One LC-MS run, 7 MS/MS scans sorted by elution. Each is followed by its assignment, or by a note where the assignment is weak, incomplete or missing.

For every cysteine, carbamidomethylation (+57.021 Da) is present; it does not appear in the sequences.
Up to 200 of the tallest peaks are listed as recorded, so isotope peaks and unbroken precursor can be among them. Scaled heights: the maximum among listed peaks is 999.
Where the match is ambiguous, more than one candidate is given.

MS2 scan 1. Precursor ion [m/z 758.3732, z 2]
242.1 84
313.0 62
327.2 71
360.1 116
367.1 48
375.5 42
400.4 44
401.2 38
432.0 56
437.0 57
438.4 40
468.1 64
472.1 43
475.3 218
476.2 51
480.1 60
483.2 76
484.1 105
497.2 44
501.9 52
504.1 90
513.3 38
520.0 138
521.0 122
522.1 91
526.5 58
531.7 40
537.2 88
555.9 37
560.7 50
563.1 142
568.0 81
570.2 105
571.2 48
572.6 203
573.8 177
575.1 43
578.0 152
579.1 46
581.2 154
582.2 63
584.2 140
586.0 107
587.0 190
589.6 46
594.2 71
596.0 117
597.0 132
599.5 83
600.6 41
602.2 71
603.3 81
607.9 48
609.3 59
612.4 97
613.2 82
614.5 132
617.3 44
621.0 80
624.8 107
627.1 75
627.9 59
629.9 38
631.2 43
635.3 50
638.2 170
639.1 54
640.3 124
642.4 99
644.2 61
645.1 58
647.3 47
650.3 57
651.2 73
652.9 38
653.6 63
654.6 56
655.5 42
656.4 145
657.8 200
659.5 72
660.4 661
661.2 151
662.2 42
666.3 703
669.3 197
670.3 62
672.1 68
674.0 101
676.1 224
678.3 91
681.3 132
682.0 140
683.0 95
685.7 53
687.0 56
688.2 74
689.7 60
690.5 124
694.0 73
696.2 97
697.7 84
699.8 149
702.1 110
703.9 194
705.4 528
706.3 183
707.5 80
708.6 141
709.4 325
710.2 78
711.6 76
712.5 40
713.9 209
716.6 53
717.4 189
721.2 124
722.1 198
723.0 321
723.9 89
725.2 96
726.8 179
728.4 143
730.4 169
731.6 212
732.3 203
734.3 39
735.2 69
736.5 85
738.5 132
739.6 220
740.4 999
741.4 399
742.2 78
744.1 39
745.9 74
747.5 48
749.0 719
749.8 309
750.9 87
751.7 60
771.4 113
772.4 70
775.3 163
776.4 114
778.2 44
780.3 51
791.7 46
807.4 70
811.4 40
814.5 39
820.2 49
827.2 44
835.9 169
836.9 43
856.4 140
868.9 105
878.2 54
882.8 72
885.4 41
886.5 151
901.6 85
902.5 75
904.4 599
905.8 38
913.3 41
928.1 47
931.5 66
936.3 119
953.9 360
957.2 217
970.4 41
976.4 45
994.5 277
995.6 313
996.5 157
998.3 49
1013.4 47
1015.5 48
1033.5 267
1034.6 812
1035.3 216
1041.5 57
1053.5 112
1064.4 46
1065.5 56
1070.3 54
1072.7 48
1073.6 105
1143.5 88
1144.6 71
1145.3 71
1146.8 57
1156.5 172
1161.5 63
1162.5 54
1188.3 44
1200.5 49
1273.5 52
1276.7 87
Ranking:
1. ALGLQEEDGKDANR - 99%
Elemental formula: C61H102N20O25
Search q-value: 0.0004
Annotation:
mz,ion
242.1,b3
327.2,a4
360.1,y3
475.3,y4
476.2,y4 iso1
483.2,b5
594.2,b6-18
603.3,y5
612.4,b6
660.4,y6
661.2,y6 iso1
666.3,y12^2
723.0,y13^2
749.0,prec-18^2
775.3,y7
856.4,b8
904.4,y8
1015.5,y9-18
1033.5,y9
1041.5,b10
1143.5,y10-18
1156.5,b11
1161.5,y10
1162.5,y10 iso1

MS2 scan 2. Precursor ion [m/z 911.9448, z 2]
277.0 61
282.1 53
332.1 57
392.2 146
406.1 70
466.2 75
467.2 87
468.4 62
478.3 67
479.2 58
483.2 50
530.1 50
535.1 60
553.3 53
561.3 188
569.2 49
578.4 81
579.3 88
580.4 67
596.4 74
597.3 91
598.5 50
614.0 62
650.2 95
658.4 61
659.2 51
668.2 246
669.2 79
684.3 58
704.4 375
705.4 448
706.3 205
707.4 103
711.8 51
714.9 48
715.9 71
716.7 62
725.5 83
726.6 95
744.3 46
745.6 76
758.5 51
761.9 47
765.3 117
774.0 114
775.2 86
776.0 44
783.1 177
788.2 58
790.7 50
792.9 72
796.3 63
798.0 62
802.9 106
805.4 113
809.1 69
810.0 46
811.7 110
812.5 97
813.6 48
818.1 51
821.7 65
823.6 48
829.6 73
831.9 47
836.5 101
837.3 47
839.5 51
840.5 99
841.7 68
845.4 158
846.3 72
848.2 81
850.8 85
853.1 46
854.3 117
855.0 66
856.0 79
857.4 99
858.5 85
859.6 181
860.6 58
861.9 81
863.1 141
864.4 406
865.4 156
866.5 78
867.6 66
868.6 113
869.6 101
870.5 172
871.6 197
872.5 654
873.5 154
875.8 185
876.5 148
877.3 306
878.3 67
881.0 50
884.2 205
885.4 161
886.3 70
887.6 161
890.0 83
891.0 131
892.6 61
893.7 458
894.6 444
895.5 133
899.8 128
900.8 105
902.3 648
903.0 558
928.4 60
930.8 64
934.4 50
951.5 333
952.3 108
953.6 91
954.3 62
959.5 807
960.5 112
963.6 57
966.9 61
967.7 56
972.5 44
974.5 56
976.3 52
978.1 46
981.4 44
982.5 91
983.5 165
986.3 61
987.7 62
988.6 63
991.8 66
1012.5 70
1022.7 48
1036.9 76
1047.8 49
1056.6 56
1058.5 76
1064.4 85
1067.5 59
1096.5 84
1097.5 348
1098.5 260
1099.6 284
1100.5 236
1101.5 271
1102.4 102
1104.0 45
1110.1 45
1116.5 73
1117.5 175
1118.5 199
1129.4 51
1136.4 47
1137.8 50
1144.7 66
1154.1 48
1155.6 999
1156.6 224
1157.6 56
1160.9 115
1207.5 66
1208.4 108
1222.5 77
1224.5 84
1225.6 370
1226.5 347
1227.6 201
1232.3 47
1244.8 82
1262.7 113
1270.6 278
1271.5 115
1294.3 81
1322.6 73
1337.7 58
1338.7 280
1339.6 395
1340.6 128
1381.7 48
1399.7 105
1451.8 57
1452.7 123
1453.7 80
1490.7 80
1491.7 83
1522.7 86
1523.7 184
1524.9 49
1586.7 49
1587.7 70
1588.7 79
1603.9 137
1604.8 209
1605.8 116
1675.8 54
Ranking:
1. EFFEDPVSPTIDATVR - 99%
Elemental formula: C82H123N19O28
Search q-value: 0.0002
Annotation:
mz,ion
277.0,b2
406.1,b3-18
553.3,b4
561.3,y5
578.4,y11^2
650.2,b5-18
668.2,b5
669.2,b5 iso1
765.3,b6
774.0,y14^2
864.4,b7
865.4,b7 iso1
872.5,y8
873.5,y8 iso1
903.0,prec-18^2
951.5,b8
952.3,b8 iso1
959.5,y9
960.5,y9 iso1
1058.5,y10
1155.6,y11
1156.6,y11 iso1
1270.6,y12
1271.5,y12 iso1
1381.7,y13-18
1399.7,y13
1675.8,y15-18

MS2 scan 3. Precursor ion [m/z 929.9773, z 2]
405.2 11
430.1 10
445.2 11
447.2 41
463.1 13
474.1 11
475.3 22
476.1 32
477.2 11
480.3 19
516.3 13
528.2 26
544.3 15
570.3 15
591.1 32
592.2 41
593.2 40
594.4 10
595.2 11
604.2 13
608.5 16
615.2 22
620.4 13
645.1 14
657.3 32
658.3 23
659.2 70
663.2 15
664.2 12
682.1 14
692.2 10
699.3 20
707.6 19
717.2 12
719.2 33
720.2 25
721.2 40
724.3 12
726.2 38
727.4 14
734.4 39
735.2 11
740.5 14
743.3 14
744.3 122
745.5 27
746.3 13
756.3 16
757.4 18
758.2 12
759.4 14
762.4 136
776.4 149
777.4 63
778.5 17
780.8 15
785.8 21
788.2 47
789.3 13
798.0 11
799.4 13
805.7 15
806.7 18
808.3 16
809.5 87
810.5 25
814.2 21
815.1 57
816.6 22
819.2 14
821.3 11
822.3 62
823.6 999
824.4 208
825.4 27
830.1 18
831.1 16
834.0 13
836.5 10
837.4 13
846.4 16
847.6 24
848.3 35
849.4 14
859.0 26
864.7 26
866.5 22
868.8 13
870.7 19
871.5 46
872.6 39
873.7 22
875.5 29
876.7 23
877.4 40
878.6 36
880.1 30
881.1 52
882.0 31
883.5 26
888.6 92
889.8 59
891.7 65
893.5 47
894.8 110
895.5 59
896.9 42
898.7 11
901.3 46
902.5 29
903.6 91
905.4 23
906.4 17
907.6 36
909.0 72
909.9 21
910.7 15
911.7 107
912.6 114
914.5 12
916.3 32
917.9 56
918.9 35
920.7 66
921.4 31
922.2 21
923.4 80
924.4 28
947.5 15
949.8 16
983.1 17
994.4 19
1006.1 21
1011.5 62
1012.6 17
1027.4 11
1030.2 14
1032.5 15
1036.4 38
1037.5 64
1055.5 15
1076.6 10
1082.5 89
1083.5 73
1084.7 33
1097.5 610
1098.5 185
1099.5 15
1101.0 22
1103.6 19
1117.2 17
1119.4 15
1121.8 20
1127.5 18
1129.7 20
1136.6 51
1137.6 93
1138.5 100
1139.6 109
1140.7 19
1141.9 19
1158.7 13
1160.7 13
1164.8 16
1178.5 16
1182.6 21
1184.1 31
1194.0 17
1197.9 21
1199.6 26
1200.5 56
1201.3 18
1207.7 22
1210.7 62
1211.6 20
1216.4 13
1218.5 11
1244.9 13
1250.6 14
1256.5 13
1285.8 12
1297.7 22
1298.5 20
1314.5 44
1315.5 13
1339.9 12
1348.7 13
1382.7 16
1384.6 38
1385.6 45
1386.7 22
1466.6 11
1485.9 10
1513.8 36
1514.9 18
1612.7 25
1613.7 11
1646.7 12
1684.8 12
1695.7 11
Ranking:
1. VFVESSLPVIEYYDAK - 99%
Elemental formula: C88H131N17O27
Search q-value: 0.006
Annotation:
mz,ion
475.3,b4
659.2,y5
734.4,a7
744.3,b7-18
745.5,b7-18 iso1
762.4,b7
901.3,y7
902.5,y7 iso1
1097.5,y9
1098.5,y9 iso1
1182.6,b11-18
1210.7,y10
1211.6,y10 iso1
1297.7,y11
1298.5,y11 iso1
1384.6,y12
1513.8,y13
1514.9,y13 iso1
1612.7,y14
1613.7,y14 iso1

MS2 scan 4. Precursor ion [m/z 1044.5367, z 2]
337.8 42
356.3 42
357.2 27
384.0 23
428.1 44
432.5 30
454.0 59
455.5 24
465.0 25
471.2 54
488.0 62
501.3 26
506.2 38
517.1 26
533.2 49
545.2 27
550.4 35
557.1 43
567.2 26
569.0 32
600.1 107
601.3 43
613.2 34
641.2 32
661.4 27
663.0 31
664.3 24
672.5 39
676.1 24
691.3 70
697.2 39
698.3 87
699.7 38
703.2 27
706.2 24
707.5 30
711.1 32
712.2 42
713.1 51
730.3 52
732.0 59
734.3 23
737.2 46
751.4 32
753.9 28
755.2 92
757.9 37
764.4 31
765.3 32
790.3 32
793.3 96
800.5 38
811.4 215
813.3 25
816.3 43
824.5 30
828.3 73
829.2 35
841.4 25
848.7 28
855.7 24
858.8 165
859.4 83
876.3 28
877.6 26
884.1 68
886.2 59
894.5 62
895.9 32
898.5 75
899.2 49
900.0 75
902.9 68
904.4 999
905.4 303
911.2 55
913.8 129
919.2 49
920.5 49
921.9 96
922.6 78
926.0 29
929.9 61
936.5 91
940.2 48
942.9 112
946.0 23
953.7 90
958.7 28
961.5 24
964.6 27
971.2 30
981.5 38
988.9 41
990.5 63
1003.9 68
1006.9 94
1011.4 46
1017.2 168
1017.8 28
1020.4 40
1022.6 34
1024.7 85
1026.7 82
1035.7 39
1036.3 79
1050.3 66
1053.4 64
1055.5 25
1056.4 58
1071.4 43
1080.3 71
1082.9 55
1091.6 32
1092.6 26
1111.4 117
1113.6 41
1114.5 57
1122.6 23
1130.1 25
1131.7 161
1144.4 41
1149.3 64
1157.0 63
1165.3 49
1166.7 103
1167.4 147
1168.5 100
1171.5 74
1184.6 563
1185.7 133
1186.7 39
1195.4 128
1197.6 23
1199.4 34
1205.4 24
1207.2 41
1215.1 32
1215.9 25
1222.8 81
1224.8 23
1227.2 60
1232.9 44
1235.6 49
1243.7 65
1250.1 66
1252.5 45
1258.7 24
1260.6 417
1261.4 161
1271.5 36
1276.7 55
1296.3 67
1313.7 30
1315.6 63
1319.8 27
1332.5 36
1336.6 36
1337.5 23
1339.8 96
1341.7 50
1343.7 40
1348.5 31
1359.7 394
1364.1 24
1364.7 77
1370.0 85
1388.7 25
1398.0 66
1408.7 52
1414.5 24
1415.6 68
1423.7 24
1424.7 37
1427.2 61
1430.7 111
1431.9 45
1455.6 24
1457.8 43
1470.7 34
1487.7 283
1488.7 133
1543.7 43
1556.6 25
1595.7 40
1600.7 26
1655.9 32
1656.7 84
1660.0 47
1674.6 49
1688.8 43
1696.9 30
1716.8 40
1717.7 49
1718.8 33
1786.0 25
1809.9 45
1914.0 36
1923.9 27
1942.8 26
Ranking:
1. MLNEIGAVENIPDFIEGVK - 99%
Elemental formula: C93H150N22O30S
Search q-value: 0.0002
Annotation:
mz,ion
471.2,b4-17
545.2,y5
641.2,b6-17
712.2,b7-17
811.4,b8-17
904.4,y8
905.4,y8 iso1
1071.4,b10
1113.6,y10-18
1131.7,y10
1166.7,b11-18
1184.6,b11
1185.7,b11 iso1
1260.6,y11
1341.7,y12-18
1359.7,y12
1430.7,y13
1431.9,y13 iso1
1470.7,y14-17
1487.7,y14
1488.7,y14 iso1
1543.7,b14
1656.7,b15
1923.9,b18-18

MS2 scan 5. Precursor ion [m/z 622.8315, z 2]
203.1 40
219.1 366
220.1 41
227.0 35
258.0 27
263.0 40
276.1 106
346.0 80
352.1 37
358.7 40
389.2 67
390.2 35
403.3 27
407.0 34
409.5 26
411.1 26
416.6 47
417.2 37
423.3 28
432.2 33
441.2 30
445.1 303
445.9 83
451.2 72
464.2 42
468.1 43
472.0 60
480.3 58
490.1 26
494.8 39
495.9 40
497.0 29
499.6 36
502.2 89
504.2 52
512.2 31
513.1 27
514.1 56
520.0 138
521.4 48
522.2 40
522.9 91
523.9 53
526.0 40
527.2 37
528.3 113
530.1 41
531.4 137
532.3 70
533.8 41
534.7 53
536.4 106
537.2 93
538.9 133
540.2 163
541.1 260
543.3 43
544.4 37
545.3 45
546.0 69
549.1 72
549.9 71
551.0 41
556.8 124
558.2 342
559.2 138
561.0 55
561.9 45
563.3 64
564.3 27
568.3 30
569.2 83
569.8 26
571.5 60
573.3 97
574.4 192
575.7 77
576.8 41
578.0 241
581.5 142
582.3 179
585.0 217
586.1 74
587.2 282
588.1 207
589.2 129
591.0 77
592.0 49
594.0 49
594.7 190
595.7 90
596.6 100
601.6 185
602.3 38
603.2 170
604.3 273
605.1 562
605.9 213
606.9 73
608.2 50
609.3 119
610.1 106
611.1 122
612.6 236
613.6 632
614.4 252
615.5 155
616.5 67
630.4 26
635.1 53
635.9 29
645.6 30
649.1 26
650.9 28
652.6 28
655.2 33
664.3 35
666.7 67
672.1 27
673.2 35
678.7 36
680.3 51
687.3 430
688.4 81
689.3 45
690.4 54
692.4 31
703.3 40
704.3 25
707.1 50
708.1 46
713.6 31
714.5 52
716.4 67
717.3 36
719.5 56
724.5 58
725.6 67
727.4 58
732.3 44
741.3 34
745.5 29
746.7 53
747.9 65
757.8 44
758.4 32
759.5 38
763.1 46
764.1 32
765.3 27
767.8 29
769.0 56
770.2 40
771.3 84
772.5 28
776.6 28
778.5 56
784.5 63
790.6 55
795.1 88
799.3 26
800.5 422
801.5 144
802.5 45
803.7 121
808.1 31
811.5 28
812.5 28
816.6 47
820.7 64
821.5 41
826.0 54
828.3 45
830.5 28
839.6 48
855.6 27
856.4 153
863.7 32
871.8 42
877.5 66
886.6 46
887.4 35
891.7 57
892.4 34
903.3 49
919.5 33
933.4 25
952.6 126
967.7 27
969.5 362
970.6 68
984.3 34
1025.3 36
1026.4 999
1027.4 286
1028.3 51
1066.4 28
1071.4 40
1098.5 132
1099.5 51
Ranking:
1. [Acetyl]-MDGVIGQILEK - 99%
Elemental formula: C54H93N13O18S
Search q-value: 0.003
Annotation:
mz,ion
276.1,y2
389.2,y3
445.1,b4
445.9,b4 iso1
502.2,y4
536.4,y10^2
540.2,b5-18
558.2,b5
559.2,b5 iso1
587.2,a6
613.6,prec-18^2
630.4,y5
687.3,y6
688.4,y6 iso1
800.5,y7
801.5,y7 iso1
856.4,b8
969.5,b9
970.6,b9 iso1
1098.5,b10
1099.5,b10 iso1

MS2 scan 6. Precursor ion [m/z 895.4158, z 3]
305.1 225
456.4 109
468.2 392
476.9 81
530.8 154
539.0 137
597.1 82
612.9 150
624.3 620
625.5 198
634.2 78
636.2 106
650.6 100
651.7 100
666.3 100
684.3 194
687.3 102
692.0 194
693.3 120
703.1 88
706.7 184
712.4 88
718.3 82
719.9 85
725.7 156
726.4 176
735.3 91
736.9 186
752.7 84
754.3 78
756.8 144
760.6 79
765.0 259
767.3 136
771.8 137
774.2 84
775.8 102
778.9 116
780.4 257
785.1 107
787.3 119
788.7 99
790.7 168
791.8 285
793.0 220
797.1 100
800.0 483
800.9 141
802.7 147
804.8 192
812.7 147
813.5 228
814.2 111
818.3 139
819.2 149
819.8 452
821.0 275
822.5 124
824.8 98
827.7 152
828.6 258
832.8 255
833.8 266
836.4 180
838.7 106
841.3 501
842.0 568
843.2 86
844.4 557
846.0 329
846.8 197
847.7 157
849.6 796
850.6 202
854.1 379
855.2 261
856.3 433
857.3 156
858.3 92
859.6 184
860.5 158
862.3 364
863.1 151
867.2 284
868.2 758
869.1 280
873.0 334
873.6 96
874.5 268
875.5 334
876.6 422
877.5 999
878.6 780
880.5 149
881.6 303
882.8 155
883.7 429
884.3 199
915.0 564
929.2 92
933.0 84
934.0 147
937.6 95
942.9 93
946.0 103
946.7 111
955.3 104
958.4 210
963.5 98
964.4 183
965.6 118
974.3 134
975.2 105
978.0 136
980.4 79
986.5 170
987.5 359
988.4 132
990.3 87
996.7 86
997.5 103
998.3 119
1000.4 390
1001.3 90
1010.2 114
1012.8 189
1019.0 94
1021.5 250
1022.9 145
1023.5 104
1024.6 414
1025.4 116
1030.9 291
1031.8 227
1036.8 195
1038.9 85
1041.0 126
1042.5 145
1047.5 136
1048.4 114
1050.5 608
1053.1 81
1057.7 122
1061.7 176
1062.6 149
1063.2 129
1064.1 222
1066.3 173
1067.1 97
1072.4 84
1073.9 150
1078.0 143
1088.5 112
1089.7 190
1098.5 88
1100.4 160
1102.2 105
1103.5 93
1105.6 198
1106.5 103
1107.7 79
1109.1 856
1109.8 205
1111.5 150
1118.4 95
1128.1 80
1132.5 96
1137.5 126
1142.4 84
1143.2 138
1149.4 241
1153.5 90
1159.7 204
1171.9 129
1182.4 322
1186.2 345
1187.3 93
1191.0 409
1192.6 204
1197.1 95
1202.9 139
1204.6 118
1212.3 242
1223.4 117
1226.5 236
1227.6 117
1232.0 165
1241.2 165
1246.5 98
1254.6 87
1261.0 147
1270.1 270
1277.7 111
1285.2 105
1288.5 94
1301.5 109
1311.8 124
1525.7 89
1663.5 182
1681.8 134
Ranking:
1. VPDFVEGM[Oxidation]VYSATEGVMMTGVYASK - 50%
2. VPDFVEGMVYSATEGVM[Oxidation]MTGVYASK - 40%
The fragments leave the site open.
Annotation (top candidate):
mz,ion
305.1,y3
468.2,y4
624.3,y6
625.5,y6 iso1
687.3,b6 or y13^2
800.0,b15^2
849.6,b16^2
856.3,y8
857.3,y8 iso1
915.0,b17^2
980.4,b18^2
987.5,y9
988.4,y9 iso1
990.3,b9
1030.9,b19^2
1050.5,b20-18^2
1064.1,y20^2
1109.1,b21^2
1153.5,b10
1191.0,b22^2

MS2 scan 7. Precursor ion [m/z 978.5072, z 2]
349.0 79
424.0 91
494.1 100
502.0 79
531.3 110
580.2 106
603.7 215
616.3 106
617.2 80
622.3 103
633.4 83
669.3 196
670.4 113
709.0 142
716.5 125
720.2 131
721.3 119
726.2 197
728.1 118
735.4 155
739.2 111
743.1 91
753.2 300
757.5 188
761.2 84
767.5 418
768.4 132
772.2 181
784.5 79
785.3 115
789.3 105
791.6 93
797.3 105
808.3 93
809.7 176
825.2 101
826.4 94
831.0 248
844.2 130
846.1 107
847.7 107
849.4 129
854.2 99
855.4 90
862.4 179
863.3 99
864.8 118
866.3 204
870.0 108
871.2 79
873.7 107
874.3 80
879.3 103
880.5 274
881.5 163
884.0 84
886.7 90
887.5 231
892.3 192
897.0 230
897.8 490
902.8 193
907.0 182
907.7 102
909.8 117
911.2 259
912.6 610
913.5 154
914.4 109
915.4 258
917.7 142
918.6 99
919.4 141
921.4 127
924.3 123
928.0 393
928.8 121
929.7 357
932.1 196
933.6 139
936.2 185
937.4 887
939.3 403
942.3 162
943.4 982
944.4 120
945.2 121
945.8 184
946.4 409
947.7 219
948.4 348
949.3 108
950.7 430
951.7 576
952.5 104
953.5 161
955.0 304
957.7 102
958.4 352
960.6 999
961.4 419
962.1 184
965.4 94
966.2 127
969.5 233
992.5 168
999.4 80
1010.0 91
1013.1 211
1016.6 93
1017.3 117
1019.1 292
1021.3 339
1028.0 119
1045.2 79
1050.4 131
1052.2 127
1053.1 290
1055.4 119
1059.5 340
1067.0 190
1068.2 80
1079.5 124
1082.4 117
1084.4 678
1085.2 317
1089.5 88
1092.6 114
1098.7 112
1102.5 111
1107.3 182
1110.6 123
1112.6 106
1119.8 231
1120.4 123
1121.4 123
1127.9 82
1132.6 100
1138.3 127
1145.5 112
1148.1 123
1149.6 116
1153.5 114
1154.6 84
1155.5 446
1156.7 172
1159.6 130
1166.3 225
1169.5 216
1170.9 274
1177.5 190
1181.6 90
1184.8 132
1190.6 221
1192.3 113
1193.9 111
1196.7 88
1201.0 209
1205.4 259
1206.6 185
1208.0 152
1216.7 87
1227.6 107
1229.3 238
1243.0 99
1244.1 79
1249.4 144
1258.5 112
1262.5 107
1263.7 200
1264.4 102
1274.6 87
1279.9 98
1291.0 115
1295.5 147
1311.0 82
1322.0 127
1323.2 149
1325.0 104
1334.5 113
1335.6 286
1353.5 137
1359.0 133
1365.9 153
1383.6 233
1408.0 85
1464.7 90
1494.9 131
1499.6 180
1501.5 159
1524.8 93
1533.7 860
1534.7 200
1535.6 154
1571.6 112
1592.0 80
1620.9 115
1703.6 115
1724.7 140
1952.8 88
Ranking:
1. AM[Oxidation]GFPTEFFPVLFAIPR - 90%
Elemental formula: C96H138N20O22S
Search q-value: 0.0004
Annotation:
mz,ion
502.0,b5-18
716.5,y6
767.5,y13^2
879.3,b8-18
912.6,y8
913.5,y8 iso1
943.4,y16^2
969.5,prec-18^2
1059.5,y9
1206.6,y10
1335.6,y11 or b12-18
1353.5,b12
1533.7,y13
1534.7,y13 iso1
1571.6,b14

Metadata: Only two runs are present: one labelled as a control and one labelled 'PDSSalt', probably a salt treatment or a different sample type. The peptides result from digestion with trypsin. Fragmentation | CID. Fragment tolerance: 0.5 m/z.